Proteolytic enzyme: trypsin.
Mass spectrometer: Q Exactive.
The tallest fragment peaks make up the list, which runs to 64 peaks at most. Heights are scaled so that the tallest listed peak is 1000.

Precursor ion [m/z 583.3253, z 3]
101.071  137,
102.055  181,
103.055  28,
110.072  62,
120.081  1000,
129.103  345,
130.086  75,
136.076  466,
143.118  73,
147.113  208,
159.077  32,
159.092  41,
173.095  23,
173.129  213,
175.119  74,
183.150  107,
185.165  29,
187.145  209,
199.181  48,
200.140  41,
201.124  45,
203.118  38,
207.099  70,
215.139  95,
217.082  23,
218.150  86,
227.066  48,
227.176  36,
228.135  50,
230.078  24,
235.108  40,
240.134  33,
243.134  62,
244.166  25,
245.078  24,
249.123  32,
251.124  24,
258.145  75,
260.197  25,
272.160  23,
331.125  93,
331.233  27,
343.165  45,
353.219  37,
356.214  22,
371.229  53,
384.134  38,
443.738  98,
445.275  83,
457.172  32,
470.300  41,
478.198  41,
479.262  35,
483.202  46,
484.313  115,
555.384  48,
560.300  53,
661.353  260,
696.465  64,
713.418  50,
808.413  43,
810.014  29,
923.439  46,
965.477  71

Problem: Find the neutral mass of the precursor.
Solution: A neutral mass of 1746.954 Da follows from (m/z − 1.00728) × 3.

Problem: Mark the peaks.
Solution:
- y1, 147.11
- y2, 218.15
- y3, 331.23
- y4, 445.28
- y5, 560.30
- y6, 661.35
- y7, 808.41
- y8, 923.44
- b2, 258.15
- b3, 371.23
- b4, 484.31
- b6, 696.47
- y1-H2O, 129.10
- y1-NH3, 130.09
- y2-H2O, 200.14
- y2-NH3, 201.12
- b2-H2O, 240.13
- b3-H2O, 353.22
- int II-CO, 199.18
- int EI-CO, 215.14
- int TD, 217.08
- int ED-H2O, 227.07
- int II, 227.18
- int NL, 228.14
- int DN, 230.08
- int EI, 243.13
- int ED, 245.08
- int FT, 249.12
- int TDN, 331.13
- immonium E, 102.06
- immonium F, 120.08

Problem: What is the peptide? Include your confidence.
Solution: KEIIVLEDFTDNLAK, 99%

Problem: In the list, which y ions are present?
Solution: y1, y2, y3, y4, y5, y6, y7 and y8.

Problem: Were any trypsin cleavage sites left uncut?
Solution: 1: after K1.